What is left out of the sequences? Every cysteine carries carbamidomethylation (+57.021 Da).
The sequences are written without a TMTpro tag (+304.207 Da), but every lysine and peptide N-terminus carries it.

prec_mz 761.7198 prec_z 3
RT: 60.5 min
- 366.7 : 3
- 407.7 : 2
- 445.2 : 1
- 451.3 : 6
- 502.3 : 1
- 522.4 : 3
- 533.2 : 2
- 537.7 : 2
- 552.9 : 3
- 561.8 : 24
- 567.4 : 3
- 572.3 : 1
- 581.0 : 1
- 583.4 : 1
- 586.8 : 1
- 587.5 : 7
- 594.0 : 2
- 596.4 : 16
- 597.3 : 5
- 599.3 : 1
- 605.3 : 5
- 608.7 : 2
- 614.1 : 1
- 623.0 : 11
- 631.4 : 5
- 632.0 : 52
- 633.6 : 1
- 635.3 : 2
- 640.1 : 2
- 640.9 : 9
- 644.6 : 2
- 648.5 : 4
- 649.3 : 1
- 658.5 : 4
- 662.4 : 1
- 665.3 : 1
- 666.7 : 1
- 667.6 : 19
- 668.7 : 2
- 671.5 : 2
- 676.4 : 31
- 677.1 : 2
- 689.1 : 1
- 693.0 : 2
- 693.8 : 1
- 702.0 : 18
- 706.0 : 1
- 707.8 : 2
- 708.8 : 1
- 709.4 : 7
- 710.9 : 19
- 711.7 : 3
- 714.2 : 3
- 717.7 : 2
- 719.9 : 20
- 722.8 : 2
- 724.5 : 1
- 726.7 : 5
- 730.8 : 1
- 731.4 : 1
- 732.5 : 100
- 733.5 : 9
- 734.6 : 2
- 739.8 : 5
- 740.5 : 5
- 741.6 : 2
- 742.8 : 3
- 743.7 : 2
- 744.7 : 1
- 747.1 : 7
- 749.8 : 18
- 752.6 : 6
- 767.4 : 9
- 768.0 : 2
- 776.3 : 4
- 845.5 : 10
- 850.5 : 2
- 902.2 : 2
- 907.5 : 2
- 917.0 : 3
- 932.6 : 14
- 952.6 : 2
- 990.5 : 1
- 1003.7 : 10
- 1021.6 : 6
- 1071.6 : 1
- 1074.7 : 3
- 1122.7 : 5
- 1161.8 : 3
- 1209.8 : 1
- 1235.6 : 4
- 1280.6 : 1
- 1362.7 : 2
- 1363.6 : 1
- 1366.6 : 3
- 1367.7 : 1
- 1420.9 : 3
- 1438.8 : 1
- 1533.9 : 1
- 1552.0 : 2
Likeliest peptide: DVETTGNTSAASIPLAM[Oxidation]ER
Estimated probability: 0.99
Molecular formula: C88[13C]7H160N24[15N]2O36S; Precursor mass error: -0.4 ppm; Explained intensity: 65%; Cleavages seen: 12 of 18; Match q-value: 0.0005; Protein's organism: Streptomyces venezuelae; Neutral mass: 2282.138 Da; Order taken from the database: D1-E3, P14-L15, M17-R19
Fragment annotation: 732.5 y(6), 632.0 y(12)++, 676.4 b(11)++, 561.8 b(8)++, 719.9 b(12)++, 710.9 b(12)-H2O++, 667.6 b(11)-H2O++, 596.4 b(9)-H2O++, 932.6 y(8), 623.0 y(12)-H2O++, 845.5 y(7), 1003.7 y(9), 733.5 y(6) isotope, 640.9 b(10)++, 451.3 y(3), 1021.6 b(7), 605.3 b(9)++, 1122.7 b(8), 648.5 b(3), 917.0 b(16)++, 1074.7 y(10), 1161.8 y(11), 522.4 y(4), 1420.9 b(12)-H2O, 850.5 b(5), 907.5 b(6)

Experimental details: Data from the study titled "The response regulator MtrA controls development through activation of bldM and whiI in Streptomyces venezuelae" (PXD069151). Sample source (organism): Streptomyces venezuelae. The study asks how the response regulator MtrA controls development in Streptomyces venezuelae, whose deletion mutant is bald on R2YE but sporulates on MYM agar. Wild-type and mtrA deletion strains were grown on MYM or R2YE (without glucose) agar and compared by TMT-multiplexed proteomics. Experimental condition: strain: NRRL B-65442; material: mycelium from agar colonies; time: 5 days; mixed channels: wild type and mtrA deletion, each on MYM agar and R2YE agar; genome: NZ_CP018074.1. The digest was prepared with trypsin. Instrument = Orbitrap Eclipse; fragmentation = CID. MS2 resolution: low (0.5 m/z tolerance).